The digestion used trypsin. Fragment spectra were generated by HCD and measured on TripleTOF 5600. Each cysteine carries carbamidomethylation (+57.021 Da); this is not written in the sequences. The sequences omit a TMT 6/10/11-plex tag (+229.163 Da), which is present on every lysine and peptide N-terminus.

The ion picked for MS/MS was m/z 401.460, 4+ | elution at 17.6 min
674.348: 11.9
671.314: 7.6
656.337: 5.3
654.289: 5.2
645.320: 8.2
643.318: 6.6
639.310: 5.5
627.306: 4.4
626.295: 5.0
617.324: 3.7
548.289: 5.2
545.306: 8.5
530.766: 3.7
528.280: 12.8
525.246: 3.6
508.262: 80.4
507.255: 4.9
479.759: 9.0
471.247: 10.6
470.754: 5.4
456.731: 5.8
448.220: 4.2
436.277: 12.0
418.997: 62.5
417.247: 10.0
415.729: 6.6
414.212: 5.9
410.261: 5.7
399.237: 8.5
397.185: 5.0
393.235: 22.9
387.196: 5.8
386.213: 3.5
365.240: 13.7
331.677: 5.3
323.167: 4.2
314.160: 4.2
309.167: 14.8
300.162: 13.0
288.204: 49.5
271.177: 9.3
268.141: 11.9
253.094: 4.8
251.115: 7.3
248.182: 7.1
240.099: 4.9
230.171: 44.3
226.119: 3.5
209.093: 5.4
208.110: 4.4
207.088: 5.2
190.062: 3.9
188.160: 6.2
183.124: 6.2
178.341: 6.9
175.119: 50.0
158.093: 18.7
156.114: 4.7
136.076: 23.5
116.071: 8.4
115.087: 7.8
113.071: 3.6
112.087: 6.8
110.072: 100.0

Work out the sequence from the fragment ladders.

Since the precursor at m/z 401.460 has charge 4+, its neutral mass is 1601.811 Da.

y series, C-terminal end first, starting from the mass of water plus a proton (19.018):
y1 175.119: +156.101 = R
y2 288.204: +113.085 = L/I
y3 417.247: +129.043 = E
y4 545.306: +128.059 = Q
y5 674.348: +129.042 = E
Subtract the last y ion from the whole peptide (MH+): 928.47 = residues left unassigned

b series from the N-terminal end, starting value H+ (1.007):
b1 393.235: +392.228 = Y with the terminal +229.16
b2 508.262: +115.027 = D
b3 645.320: +137.058 = H

From b 645.320, y 674.348 and the neutral mass: 284.16 = a gap, perhaps Q + R

Combined: YDH{284.16}EQELR. These steps give only the mass of each gap. L is written for L/I.

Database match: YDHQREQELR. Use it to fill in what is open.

Gap 284.16 -> QR (284.160)
Whole peptide: calculated 1601.811 Da, measured 1601.811.

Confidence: near certain, 99%
Fragment ions: H immonium (110.072); R-NH3 immonium (112.087); Y immonium (136.076); y1-NH3 (158.093); y1 (175.119); cleaved tag (230.171); int(DH) (253.094); y2-NH3 (271.177); y2 (288.204); b3-H2O(2+) (314.160); b3(2+) (323.167); a1 (365.240); b4(2+) (387.196); b1 (393.235); y3-H2O (399.237); int(QRE) (414.212); y6(2+) (415.729); y3 (417.247); b5-NH3(2+) (456.731); y7-H2O(2+) (470.754); y7-NH3(2+) (471.247); y7(2+) (479.759); b2 (508.262); y4-NH3 (528.280); y4 (545.306); y8(2+) (548.289); a3 (617.324); b3-H2O (627.306); b3 (645.320); y5-H2O (656.337); y5 (674.348)